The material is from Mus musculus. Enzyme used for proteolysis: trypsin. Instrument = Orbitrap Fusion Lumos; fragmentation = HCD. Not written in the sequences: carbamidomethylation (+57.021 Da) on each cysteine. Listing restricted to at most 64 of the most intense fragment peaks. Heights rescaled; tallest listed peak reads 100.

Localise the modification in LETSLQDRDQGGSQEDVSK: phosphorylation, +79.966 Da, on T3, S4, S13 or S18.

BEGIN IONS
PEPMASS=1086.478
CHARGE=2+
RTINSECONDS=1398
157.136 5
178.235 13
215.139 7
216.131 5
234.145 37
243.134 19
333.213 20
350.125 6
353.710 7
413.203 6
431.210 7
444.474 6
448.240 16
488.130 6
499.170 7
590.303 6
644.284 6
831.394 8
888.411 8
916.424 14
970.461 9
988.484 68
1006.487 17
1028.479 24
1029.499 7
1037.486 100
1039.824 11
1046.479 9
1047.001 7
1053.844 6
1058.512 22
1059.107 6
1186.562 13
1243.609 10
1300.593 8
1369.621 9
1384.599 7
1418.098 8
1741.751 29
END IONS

A modification at S13 accounts for y(2) at 234.145, y(3) at 333.213 and y(4) at 448.240, whereas one at S18 does not. b(9) at 1058.512, b(10) at 1186.562 and b(11) at 1243.609 can be matched with the modification on S13, but not with it on S4. Modification at S13 explains b(9) at 1058.512, b(10) at 1186.562 and b(11) at 1243.609; modification at T3 does not. Modified at S13: LETSLQDRDQGGS[Phospho]QEDVSK.

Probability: 99%
Annotated peaks: 234.145 is y(2) +SK; 333.213 is y(3) +V; 448.240 is y(4) +D; 1741.751 is y(15); 243.134 is b(2) +LE; 431.210 is b(4) +TS; 1058.512 is b(9); 1186.562 is b(10) +Q; 1243.609 is b(11) +G; 1300.593 is b(12) +G; 216.131 is y(2)-18; 831.394 is y(8)-98; 888.411 is y(9)-98; 916.424 is y(17)-98^2+; 413.203 is b(4)-18; 1369.621 is b(13)-98; 215.139 is a(2); 1037.486 is prec-98^2+